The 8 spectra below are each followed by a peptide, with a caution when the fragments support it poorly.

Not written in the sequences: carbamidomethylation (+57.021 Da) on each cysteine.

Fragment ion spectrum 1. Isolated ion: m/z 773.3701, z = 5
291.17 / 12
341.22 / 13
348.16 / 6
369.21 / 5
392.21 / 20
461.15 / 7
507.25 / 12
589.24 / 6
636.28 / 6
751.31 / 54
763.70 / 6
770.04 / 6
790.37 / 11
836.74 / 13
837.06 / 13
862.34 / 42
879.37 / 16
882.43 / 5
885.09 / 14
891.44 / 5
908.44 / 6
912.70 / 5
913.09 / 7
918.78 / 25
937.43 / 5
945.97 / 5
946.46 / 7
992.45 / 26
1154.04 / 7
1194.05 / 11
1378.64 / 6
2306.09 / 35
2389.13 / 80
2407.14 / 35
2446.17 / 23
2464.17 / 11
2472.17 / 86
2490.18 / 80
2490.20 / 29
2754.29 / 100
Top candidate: TPGIWLLHCHVTDHIHAGMETTYTVLQN[+0.9840]EDTKSG (prob. 90%)
Molecular formula: C168H256N46O55S2
Theoretical neutral mass: 3861.8091 Da
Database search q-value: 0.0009
Protein: Ceruloplasmin (CP, P00450)
Organism: Homo sapiens
Explained peaks: 291.17: y3 +KSG; 392.21: y4 +T; 507.25: y5 +D; 636.28: y6 +E; 751.31: y7 +N[+0.9840]; 879.37: y8 +Q; 992.45: y9 +L; 369.21: b4; 2306.09: b20; 2407.14: b21 +T; 836.74: b22³⁺ +T; 862.34: y8-NH3; 2389.13: b21-H2O; 2490.18: b22-H2O; 2754.29: b24-H2O; 341.22: a4; 461.15: int(N[+0.9840]EDT)

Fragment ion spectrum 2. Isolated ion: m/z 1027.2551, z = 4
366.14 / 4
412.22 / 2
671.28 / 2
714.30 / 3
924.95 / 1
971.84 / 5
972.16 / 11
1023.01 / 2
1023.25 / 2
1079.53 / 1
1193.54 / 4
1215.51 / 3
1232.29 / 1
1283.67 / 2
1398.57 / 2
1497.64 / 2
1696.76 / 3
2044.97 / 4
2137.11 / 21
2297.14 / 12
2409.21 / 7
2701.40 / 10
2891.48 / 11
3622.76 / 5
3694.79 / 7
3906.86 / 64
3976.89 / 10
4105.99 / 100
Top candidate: KAPDAGGCLHADPDLGVLCPTGCQLQEALLQQERPIR with a sodium ion in place of a proton (+21.982 Da); the site is not settled (prob. 40%); alternatively another sequence or form (prob. 60%)
Explained peaks: 2137.11: y18; 2297.14: y19 +C; 1283.67: y22²⁺ +GVL; 2891.48: y25 +PDL; 1079.53: y28³⁺ +HAD[+21.9819]; 3694.79: y33; 3906.86: y35 +PD; 412.22: b4; 1215.51: b12; 714.30: b14²⁺ +PD; 1696.76: b17 +LGV; 1023.01: prec-NH3⁴⁺; 4105.99: prec; 1023.25: prec-NH3⁴⁺ M+1

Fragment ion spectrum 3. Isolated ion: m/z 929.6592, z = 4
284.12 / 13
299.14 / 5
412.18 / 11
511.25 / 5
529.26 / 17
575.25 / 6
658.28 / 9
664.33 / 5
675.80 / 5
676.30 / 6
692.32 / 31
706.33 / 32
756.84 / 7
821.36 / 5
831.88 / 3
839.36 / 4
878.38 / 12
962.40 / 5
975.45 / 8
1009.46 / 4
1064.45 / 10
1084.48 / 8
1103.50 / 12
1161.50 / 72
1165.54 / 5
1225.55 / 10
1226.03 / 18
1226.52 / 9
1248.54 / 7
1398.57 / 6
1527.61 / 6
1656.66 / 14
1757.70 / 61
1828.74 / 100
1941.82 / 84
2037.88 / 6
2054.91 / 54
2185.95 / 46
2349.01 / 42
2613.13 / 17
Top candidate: ADDKVYPGEQYTYMLLATEEQSPGEGDGNCVTR, carrying a sodium ion in place of a proton (+21.982 Da) at an undetermined site (prob. 90%)
Protein: Ceruloplasmin (CP, P00450)
Organism: Homo sapiens
Explained peaks: 706.33: y6; 821.36: y7 +D; 878.38: y8 +G; 1064.45: y10 +GE; 1161.50: y11 +P; 1248.54: y12 +S; 1527.61: y14 +E[+21.9819]Q; 1656.66: y15 +E; 1757.70: y16 +T; 1828.74: y17 +A; 1941.82: y18 +L; 2054.91: y19 +L; 2185.95: y20 +M; 2349.01: y21 +Y; 2613.13: y23 +YT; 529.26: b5; 692.32: b6 +Y; 975.45: b9 +PGE; 1103.50: b10 +Q; 962.40: y18-H2O²⁺; 2037.88: y19-NH3; 1084.48: y20-H2O²⁺; 412.18: b4-H2O; 511.25: b5-H2O; 675.80: b12-NH3²⁺; 756.84: b13-H2O²⁺; 1226.03: b21-NH3²⁺; 664.33: a6; 284.12: int(PGE); 575.25: int(PGEQY); 676.30: b12-NH3²⁺ M+1

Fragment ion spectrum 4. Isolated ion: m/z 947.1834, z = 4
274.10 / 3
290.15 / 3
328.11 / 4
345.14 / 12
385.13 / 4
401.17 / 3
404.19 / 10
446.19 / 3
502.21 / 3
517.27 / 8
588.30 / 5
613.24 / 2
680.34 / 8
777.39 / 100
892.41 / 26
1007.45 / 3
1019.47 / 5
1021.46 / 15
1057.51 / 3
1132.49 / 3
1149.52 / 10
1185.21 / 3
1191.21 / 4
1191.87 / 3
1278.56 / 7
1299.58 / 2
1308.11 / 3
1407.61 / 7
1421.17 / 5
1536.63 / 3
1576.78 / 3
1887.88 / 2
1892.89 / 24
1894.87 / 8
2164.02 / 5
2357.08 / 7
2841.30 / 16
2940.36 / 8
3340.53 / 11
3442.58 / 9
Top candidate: SQETGDLDVGGLQETDKIIEVEEEQEDPYLNDR plus a sodium ion in place of a proton (+21.982 Da), site not determined (prob. 90%)
Protein: Fibulin-1 (FBLN1, P23142)
Organism: Homo sapiens
Explained peaks: 290.15: y2 +DR; 404.19: y3 +N; 517.27: y4 +L; 680.34: y5 +Y; 777.39: y6 +P; 892.41: y7 +D; 1021.46: y8 +E; 1149.52: y9 +Q; 1278.56: y10 +E; 1536.63: y12 +EE; 2357.08: y19; 2841.30: y24; 2940.36: y25 +V; 3340.53: y29; 345.14: b3 +SQE; 446.19: b4 +T; 1132.49: y9-NH3; 328.11: b3-NH3; 274.10: int(TGD); 401.17: int(GDLD)

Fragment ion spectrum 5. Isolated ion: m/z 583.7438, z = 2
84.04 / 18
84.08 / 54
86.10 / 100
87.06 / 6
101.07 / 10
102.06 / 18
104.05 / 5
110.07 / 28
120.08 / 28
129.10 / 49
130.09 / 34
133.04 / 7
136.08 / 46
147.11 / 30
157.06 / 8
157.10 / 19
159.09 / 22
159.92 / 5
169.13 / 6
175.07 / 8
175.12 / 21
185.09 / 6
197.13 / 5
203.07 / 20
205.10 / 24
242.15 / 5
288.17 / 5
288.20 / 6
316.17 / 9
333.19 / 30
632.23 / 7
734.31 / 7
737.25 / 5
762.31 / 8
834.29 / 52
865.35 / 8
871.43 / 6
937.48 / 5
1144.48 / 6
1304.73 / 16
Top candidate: SDVMYTDWK with a sodium ion in place of a proton (+21.982 Da) (unlocalised) (prob. 90%)
Protein: Alpha-1-acid glycoprotein 2 (ORM2, P19652)
Organism: Homo sapiens
Explained peaks: 147.11: y1 +K; 333.19: y2 +W; 734.31: y5 +YTD[+21.9819]; 865.35: y6 +M; 203.07: b2 +SD; 834.29: b7; 129.10: y1-H2O; 130.09: y1-NH3; 316.17: y2-NH3; 175.07: a2; 84.08: imm(K-NH3); 104.05: imm(M); 136.08: imm(Y); 159.09: imm(W)

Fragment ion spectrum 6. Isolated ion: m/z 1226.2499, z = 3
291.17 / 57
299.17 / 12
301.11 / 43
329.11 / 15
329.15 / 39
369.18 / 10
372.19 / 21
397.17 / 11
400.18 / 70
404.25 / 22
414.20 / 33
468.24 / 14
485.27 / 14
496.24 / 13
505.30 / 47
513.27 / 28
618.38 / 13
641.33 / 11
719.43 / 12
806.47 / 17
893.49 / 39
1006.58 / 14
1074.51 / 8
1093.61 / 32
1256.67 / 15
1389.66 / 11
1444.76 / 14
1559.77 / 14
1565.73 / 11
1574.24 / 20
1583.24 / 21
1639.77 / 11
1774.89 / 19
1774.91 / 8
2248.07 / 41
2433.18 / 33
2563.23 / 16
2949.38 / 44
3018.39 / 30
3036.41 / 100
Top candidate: not identified

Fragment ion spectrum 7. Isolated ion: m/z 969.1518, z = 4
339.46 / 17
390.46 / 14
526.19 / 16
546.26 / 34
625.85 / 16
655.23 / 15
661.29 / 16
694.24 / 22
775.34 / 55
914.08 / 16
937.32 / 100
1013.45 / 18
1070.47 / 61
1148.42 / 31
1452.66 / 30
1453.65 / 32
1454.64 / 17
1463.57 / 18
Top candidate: DQGNQEQDPNISNGEEEEEKEPGEVGTHNDNQER with a sodium ion in place of a proton (+21.982 Da); the site is not settled (prob. 40%); alternatively another sequence or form (prob. 60%)
Explained peaks: 546.26: y4; 661.29: y5 +D; 775.34: y6 +N; 1013.45: y8 +TH; 1070.47: y9 +G; 1452.66: y13; 694.24: b6; 937.32: b8 +QD; 1148.42: b10 +PN

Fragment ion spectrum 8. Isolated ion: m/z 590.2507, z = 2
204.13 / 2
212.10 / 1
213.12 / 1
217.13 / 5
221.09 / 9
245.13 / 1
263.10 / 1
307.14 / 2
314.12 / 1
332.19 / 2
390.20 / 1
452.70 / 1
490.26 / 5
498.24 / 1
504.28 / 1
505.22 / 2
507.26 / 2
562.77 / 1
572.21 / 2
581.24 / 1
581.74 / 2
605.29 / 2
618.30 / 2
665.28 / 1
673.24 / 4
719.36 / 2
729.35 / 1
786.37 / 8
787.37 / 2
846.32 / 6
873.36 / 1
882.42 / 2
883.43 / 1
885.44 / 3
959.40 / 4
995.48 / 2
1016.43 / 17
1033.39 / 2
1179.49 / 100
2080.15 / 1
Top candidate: YGLDSDLSCK with a sodium ion in place of a proton (+21.982 Da); the site is not settled (prob. 90%)
Protein: Pigment epithelium-derived factor (SERPINF1, P36955)
Organism: Homo sapiens
Explained peaks: 307.14: y2 +CK; 507.26: y4 +LS; 846.32: y7 +D[+21.9819]SD; 959.40: y8 +L; 1016.43: y9 +G; 221.09: b2 +YG; 673.24: b6; 873.36: b8 +LS; 1033.39: b9 +C; 581.24: prec-H2O²⁺; 581.74: prec-NH3²⁺; 1179.49: prec

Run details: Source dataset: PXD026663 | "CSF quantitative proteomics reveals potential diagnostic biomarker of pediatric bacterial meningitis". Origin (species): Homo sapiens. The digestion used trypsin. Acquisition instrument: Q Exactive. Where isotope peaks gave a fragment's charge, it was converted to its singly charged m/z.